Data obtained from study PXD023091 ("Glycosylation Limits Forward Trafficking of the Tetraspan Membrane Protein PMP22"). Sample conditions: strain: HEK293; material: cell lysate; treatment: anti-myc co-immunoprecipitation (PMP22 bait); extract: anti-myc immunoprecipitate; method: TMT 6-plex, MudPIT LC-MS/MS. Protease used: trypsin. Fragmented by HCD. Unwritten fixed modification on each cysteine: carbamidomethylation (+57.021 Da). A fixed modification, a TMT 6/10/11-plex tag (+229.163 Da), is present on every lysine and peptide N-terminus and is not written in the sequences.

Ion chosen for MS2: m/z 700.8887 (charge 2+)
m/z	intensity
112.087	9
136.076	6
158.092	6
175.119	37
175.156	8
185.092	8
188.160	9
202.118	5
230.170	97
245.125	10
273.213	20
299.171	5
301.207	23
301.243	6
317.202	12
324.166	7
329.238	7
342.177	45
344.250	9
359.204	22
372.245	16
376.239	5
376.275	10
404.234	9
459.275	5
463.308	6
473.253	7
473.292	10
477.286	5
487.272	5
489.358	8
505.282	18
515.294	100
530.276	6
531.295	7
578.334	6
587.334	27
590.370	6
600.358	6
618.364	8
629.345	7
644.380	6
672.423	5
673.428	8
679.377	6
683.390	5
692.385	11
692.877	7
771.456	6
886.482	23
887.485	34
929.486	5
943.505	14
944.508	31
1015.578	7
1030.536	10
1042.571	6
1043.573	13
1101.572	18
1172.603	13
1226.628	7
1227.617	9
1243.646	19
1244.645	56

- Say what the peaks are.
  y1 +R: 175.119
y3 +PS: 359.204
y5 +GV: 515.294
b1 +A: 301.207
b2 +A: 372.245
b8: 886.482
b9 +G: 943.505
b10 +V: 1042.571
y1-NH3: 158.092
y2-NH3: 245.125
y3-NH3: 342.177
a1: 273.213
a2: 344.250
imm R-NH3: 112.087
intact tag: 230.170

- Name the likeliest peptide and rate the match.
  AAAATAAEGVPSR
Estimated probability: 0.99

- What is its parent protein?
  SH3KBP1-binding protein 1 (SHKBP1, Q8TBC3), residues 2 to 14.

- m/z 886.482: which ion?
  At m/z 886.482 the ion is b8, which denotes the first 8 residues (AAAATAAE), charge 1+.

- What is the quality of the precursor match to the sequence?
  Error +0.4 ppm vs. calculated m/z 700.8884.

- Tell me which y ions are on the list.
  y1, y3 and y5.